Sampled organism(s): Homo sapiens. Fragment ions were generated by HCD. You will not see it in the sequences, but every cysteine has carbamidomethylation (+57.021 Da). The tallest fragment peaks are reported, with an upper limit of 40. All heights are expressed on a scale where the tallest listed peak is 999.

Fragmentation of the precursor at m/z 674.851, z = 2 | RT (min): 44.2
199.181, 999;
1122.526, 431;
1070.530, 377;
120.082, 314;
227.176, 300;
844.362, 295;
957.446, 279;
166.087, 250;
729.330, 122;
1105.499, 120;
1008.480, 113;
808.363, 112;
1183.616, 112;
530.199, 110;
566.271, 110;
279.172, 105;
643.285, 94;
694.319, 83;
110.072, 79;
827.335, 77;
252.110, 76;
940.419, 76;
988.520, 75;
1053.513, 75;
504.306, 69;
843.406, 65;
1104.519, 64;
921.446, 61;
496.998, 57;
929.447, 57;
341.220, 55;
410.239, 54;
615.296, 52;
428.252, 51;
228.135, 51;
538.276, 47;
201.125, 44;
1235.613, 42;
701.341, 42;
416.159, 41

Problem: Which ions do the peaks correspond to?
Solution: {"110.072": "imm. H", "120.082": "imm. F", "166.087": "y1", "199.181": "a2", "201.125": "SI internal", "227.176": "b2", "228.135": "IN internal", "252.110": "NH internal", "279.172": "y2", "341.220": "b3", "410.239": "b4-H2O", "416.159": "HYD internal", "428.252": "b4", "530.199": "NHYD internal", "694.319": "y5", "808.363": "y6", "921.446": "y7", "1008.480": "y8", "1053.513": "b9-NH3", "1070.530": "b9", "1104.519": "y9-H2O", "1105.499": "y9-NH3", "1122.526": "y9", "1183.616": "b10", "1235.613": "y10"}

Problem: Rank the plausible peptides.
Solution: LINSINHYDLF - firm, 99%

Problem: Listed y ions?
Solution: y1, y2, y5, y6, y7, y8, y9 and y10.